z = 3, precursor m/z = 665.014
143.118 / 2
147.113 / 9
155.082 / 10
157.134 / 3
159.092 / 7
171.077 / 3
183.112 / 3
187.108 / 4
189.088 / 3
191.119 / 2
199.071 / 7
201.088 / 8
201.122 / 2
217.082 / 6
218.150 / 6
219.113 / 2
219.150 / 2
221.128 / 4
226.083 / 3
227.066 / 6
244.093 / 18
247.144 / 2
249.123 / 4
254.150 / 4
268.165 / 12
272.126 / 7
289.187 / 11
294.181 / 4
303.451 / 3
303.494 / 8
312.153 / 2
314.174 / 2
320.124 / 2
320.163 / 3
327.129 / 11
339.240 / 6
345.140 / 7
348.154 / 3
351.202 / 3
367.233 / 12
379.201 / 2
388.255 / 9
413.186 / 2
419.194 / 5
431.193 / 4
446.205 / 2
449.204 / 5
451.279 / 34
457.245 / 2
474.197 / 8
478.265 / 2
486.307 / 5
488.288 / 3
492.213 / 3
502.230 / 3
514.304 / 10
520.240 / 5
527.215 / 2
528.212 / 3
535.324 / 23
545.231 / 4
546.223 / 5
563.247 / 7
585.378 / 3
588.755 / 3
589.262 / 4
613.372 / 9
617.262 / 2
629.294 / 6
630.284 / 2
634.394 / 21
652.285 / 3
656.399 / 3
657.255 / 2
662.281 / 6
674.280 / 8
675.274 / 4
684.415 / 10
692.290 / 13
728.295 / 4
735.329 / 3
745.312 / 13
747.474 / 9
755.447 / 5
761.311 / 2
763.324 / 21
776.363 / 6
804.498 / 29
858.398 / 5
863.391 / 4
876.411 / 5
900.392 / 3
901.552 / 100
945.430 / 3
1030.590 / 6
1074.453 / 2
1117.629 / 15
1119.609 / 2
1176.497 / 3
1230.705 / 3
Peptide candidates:
#1 DQTFAEALSEPGLVFVAAK (confidence 0.99)
PTMs: none
Calculated monoisotopic mass: 1992.0204 Da
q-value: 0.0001
Taxon: Drosophila melanogaster
Observed mass: 1992.020 Da
Order not shown by the fragments: D1-Q2
Identified fragments: 147.113 y(1), 155.082 int(PG), 189.088 int(SE-28), 191.119 int(FA-28), 199.071 int(SE-18), 201.088 int(AE), 201.122 y(2)-17, 217.082 int(SE), 218.150 y(2), 219.113 int(FA), 219.150 int(VF-28), 221.128 int(TF-28), 226.083 b(2)-18, 227.066 b(2)-17, 244.093 b(2), 247.144 int(VF), 249.123 int(TF), 268.165 y(5)^2, 272.126 int(AEA), 289.187 y(3), 314.174 int(EAL), 320.163 int(TFA), 327.129 b(3)-18, 345.140 b(3), 348.154 int(FAE), 367.233 int(PGLV), 388.255 y(4), 419.194 int(FAEA), 449.204 int(TFAE), 451.279 y(9)^2, 474.197 b(4)-18, 492.213 b(4), 514.304 int(PGLVF), 535.324 y(5), 545.231 b(5)-18, 546.223 b(5)-17, 563.247 b(5), 613.372 int(PGLVFV), 634.394 y(6), 674.280 b(6)-18, 692.290 b(6), 735.329 a(7), 745.312 b(7)-18, 747.474 y(7), 763.324 b(7), 804.498 y(8), 858.398 b(8)-18, 876.411 b(8), 901.552 y(9), 945.430 b(9)-18, 1030.590 y(10), 1117.629 y(11), 1230.705 y(12)
Probable co-eluting peptide: DVYHHTFFEM(+15.99)LGNWSFGDYFK, 4+, precursor 664.80. Ions: 294.181 y(2), 457.245 y(3), 629.294 y(5), 652.285 b(5), 776.363 y(6), 863.391 y(7)

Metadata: Origin (species): Drosophila melanogaster. Sample details: material: cultured cells; medium: Schneider's Drosophila medium; time: 48 h. enzyme=trypsin. Spectra were acquired by HCD fragmentation; the instrument was Q Exactive HF.